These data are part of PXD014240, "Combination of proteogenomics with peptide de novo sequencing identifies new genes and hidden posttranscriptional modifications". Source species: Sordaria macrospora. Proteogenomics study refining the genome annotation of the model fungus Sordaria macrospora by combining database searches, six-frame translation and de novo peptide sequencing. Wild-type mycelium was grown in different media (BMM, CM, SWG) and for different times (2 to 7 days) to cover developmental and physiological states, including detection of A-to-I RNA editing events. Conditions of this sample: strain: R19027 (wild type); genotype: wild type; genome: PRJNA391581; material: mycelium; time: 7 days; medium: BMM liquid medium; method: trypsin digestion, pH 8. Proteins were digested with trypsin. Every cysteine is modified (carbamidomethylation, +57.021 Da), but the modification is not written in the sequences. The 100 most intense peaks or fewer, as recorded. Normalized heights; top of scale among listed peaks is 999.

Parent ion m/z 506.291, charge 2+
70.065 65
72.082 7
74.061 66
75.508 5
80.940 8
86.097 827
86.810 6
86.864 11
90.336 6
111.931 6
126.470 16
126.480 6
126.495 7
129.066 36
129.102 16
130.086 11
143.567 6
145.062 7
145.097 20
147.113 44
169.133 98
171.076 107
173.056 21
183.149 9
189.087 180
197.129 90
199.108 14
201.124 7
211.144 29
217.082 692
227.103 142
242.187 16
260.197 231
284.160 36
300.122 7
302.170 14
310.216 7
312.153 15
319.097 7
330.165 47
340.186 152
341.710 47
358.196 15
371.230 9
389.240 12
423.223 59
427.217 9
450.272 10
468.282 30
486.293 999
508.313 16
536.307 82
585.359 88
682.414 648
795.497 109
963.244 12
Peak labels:
- 70.065: imm. P
- 72.082: imm. V
- 74.061: a1
- 86.097: imm. L/I
- 129.102: y1-H2O
- 130.086: y1-NH3
- 147.113: y1
- 169.133: PV-CO internal
- 183.149: LP-CO internal
- 189.087: a2
- 197.129: PV internal
- 199.108: PE-CO internal
- 211.144: LP internal
- 217.082: b2
- 227.103: PE internal
- 242.187: y2-H2O
- 260.197: y2
- 302.170: a3
- 312.153: b3-H2O
- 330.165: b3
- 340.186: PEI internal
- 341.710: y6²⁺
- 371.230: y3-H2O
- 389.240: y3
- 423.223: PVPE internal
- 427.217: b4
- 468.282: y4-H2O
- 486.293: y4
- 536.307: PVPEI internal
- 585.359: y5
- 682.414: y6
- 795.497: y7
Possible sequences:
#1 TDLPVPEIK (0.99)
Formula: C46H78N10O15
Calculated mass: 1010.5648 Da
Intensity explained: 93%
Bond coverage: 7 of 8
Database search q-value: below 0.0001
From protein: Probable quinone oxidoreductase (SMACR_01165, A0A8S8ZBI7)
Location: 27-35
Measured neutral mass: 1010.567 Da